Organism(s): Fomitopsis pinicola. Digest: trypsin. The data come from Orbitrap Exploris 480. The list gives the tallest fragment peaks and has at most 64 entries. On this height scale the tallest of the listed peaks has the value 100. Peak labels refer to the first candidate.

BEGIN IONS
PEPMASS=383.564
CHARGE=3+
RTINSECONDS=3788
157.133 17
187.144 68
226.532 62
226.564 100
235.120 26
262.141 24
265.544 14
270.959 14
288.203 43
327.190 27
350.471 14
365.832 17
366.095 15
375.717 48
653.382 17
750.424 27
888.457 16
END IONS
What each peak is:
288.20	y2 +LR
653.38	y5 +HLD
327.19	y5 2+
750.42	y6 +P
375.72	y6 2+
187.14	a2
235.12	internal PH
Hits:
  TLALPHLDLR 0.60
  TLALPHIDLR 0.30
Mass alone cannot separate the I and L versions.
Precursor neutral mass: 1147.670 Da